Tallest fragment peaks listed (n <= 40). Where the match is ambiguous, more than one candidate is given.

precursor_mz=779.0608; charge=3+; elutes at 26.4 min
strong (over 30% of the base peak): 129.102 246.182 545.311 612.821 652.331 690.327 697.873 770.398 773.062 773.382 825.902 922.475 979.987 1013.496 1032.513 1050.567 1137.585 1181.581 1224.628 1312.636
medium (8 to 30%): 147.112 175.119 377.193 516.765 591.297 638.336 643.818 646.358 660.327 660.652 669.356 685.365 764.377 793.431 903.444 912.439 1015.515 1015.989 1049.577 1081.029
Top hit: VKERGDRWFEPTAGSLEAMR, probability 0.90
PTMs: none
Precursor mass error: +2.9 ppm
Intensity explained: 41%
Backbone bonds with an ion: 6 of 19
Protein match: Uncharacterized protein (Amuc_1473, B2UL22)
Species: Akkermansia muciniphila
Residues whose order the peaks leave open: V1-E3, R4-D6, R7-E10, P11-E17
Labelled peaks: y1+ (175.119), y3+ (377.193), y10++ (516.765), b10-NH3++ (643.818), b10++ (652.331), y17+++ (660.327), b6+ (685.365), prec-H2O+++ (773.062), prec-NH3+++ (773.382), y14++ (825.902), b17++ (979.987), b18++ (1015.515), y10+ (1032.513), b19++ (1081.029)
Looks chimeric with: YGLSSKEFTPAMVK/2 at m/z 779.40, with y1+ (147.112), y2+ (246.182), y5+ (545.311), y6+ (646.358), y7+ (793.431), y8+ (922.475), b9+ (1013.496), y9+ (1050.567), b11+ (1181.581), y11+ (1224.628)

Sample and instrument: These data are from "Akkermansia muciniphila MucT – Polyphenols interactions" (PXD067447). Organism of origin: Akkermansia muciniphila ATCC BAA-835. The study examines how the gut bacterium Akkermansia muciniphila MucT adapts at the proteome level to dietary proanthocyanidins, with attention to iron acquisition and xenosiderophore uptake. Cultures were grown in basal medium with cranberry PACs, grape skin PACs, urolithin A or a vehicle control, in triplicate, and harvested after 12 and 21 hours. Experimental condition: strain: MucT (ATCC BAA-835); material: cells; medium: basal medium; treatment: vehicle control; time: 12 h. For digestion, trypsin was used. These are HCD spectra acquired on Orbitrap Exploris 480.